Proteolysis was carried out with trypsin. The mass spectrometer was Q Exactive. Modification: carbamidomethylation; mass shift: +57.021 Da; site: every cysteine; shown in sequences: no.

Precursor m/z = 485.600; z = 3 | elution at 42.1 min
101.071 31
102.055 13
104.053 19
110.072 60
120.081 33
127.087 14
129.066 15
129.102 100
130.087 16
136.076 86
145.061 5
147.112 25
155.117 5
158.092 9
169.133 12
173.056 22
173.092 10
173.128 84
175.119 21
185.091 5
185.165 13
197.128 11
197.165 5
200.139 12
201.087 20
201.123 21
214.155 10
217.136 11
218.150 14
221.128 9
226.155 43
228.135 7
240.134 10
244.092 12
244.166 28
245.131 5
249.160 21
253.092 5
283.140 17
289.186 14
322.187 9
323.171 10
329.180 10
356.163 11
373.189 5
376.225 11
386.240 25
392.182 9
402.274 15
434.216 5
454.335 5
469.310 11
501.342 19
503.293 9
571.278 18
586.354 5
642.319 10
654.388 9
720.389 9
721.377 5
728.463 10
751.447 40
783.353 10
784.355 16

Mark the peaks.
147.112 = y1 +K; 244.166 = y2 +P; 469.310 = y4 +PK; 654.388 = y6 +GQ; 751.447 = y7 +P; 376.225 = y7^2; 201.123 = b2 +TV; 329.180 = b3 +Q; 129.102 = y1-H2O; 130.087 = y1-NH3; 226.155 = y2-H2O; 173.128 = a2; 283.140 = internal-PGQ; 373.189 = internal-QLM; 101.071 = imm. Q; 104.053 = imm. M

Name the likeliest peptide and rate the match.
TVQLMMPGQPKPK
Conf.: high
Probably mixed in: KIVLTQDASLPAAK (3+, m/z 485.62): 218.150 = y2; 289.186 = y3; 386.240 = y4; 454.335 = b4; 586.354 = y6